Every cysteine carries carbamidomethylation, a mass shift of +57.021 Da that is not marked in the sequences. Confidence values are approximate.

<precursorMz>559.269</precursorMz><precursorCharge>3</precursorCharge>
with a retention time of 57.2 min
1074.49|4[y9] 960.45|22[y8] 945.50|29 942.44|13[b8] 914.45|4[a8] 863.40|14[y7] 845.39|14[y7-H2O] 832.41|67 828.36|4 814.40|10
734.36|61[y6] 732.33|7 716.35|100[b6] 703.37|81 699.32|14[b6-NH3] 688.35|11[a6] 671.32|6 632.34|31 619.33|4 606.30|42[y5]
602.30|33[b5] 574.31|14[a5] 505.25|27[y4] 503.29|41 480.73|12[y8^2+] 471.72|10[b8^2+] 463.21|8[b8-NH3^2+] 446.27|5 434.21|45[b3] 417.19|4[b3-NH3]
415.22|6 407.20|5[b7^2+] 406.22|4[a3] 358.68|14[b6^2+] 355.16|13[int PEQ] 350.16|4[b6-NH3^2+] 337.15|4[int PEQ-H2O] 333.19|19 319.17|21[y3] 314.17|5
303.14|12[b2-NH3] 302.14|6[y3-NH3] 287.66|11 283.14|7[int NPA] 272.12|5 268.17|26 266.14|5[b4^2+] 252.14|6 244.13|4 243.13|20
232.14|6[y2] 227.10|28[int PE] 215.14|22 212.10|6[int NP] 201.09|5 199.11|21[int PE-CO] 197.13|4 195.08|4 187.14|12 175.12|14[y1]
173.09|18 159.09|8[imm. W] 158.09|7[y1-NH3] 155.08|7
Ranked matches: {"YRNPANPEQTWSGR": "99%"}
Formula: C72H106N24O23
Bonds covered: 11 of 13
Species: Ruegeria pomeroyi
Measured neutral mass: 1674.785 Da

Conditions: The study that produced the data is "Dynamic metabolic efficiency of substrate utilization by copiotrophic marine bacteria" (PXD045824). The study covers Alteromonas macleodii and Ruegeria pomeroyi DSS-3. The digestion used trypsin. Spectrometer: Orbitrap Fusion.